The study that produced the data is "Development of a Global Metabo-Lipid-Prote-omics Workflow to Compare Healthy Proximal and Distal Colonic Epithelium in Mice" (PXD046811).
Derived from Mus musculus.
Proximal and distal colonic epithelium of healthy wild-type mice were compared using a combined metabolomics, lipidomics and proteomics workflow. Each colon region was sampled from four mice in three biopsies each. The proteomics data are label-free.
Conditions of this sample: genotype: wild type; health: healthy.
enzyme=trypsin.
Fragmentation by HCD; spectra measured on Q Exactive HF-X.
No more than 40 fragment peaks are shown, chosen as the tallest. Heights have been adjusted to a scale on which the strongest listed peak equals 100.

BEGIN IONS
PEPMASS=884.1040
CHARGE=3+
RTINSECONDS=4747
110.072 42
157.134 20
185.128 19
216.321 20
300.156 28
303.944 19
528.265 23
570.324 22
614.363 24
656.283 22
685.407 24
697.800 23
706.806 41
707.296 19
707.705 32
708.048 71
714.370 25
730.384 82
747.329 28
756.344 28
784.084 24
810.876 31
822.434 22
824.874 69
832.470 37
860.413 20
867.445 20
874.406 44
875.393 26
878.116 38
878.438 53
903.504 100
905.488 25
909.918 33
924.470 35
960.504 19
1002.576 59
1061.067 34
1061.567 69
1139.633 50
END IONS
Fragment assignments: 614.363 -> y6, 685.407 -> y7, 832.470 -> y8, 903.504 -> y9, 1002.576 -> y10, 1139.633 -> y11, 570.324 -> y11^2, 656.283 -> b11^2, 706.806 -> b12^2, 756.344 -> b13^2, 824.874 -> b14^2, 874.406 -> b15^2, 909.918 -> b16^2, 697.800 -> b12-18^2, 747.329 -> b13-18^2, 878.438 -> p-17^3, 110.072 -> Imm-H
Assignment: C(+39.99)TYRPVMEGPHTVHVAFAGAPITR
Posterior probability: 0.30
Also possible: none found